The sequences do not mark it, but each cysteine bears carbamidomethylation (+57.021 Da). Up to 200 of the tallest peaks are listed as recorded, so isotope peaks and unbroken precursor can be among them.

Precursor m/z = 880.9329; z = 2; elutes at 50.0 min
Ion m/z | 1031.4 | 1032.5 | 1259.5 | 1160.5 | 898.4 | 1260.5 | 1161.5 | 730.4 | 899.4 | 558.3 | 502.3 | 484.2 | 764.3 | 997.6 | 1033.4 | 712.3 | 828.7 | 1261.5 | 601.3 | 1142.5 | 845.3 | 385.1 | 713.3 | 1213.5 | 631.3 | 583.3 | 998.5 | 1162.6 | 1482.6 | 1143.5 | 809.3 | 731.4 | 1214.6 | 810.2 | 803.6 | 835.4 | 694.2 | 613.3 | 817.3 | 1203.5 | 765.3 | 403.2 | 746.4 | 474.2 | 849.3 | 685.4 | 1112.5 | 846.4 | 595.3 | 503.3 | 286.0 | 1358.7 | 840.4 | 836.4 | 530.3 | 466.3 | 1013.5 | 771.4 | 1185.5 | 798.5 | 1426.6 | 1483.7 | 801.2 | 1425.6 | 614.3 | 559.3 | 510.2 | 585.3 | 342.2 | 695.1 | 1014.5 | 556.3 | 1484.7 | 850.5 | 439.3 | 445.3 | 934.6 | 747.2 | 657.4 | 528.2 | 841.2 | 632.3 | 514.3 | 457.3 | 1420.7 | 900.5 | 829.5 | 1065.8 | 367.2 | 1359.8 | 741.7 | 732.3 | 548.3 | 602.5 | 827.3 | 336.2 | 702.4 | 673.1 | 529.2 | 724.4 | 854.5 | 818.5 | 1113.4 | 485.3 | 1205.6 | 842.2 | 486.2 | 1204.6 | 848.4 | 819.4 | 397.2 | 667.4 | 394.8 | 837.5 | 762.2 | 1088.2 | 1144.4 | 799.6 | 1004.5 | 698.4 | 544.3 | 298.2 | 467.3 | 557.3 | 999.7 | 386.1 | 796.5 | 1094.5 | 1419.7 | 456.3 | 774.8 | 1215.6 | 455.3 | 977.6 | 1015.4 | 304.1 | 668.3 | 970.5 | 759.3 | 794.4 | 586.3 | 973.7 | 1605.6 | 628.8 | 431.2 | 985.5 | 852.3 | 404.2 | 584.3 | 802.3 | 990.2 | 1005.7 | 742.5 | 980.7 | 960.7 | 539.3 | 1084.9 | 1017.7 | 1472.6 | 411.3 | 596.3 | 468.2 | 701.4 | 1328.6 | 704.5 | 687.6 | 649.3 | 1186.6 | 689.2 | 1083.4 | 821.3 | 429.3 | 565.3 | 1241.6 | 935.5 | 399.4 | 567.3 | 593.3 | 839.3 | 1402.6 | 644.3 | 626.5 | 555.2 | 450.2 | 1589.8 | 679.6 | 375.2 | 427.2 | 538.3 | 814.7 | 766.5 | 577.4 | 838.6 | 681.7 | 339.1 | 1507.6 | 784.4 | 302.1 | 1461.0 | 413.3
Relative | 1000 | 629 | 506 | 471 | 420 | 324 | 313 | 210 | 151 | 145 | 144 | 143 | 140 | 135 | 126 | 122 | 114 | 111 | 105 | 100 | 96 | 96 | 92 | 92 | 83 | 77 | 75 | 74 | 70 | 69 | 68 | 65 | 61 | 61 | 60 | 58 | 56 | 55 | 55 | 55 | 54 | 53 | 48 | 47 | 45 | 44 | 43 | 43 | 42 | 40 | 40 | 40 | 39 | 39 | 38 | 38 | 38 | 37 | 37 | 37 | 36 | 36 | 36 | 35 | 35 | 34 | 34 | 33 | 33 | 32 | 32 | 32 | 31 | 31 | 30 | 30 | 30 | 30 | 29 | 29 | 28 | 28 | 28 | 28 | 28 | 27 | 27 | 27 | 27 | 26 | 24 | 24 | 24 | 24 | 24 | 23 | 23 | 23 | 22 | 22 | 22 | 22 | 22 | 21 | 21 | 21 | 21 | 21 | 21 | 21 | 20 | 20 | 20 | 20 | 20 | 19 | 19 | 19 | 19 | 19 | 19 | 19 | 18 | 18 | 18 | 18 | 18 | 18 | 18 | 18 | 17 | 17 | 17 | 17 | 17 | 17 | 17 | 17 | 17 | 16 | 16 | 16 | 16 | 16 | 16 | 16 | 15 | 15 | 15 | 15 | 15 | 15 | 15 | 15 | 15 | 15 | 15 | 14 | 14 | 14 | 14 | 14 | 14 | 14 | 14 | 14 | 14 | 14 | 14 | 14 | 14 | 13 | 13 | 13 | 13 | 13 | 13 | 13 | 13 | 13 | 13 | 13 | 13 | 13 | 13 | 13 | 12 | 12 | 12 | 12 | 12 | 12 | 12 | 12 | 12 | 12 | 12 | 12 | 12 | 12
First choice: [Formyl]-HIGPDTDVPAGDIGVGGR - good
Chemical formula: C74H117N23O27; Precursor mass error: +1.3 ppm; Bond coverage: 9 of 17; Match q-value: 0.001; Neutral mass: 1759.851 Da
Fragment matches: 1031.4 [b10] | 1032.5 [b10 iso1] | 898.4 [y10] | 730.4 [y8] | 899.4 [y10 iso1] | 558.3 [y6] | 764.3 [b7] | 997.6 [y11] | 712.3 [y8-18] | 845.3 [b8-18] | 1213.5 [y13] | 631.3 [b6-18] | 998.5 [y11 iso1] | 1482.6 [y16] | 731.4 [y8 iso1] | 1214.6 [y13 iso1] | 835.4 [a8] | 1203.5 [b12] | 765.3 [b7 iso1] | 746.4 [b7-18] | 1112.5 [y12] | 846.4 [b8-18 iso1] | 530.3 [b5-18] | 1013.5 [b10-18] | 1185.5 [b12-18] | 1426.6 [y15 iso1] | 1483.7 [y16 iso1] | 1425.6 [y15] | 559.3 [y6 iso1] | 445.3 [y5] | 747.2 [b7-18 iso1] | 632.3 [b6-18 iso1] | 548.3 [b5] | 336.2 [b3] | 1113.4 [y12 iso1] | 1204.6 [b12 iso1] | 1186.6 [b12-18 iso1]

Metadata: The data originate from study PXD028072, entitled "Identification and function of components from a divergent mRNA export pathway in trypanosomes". The origin of the sample is Trypanosoma cruzi Dm28c. Conditions of this sample: strain: Dm28c; treatment: pull-down bait TcSub2. Proteins were subjected to digestion with trypsin. Recorded on LTQ Orbitrap XL ETD. Fragment m/z values are accurate only to about 0.5.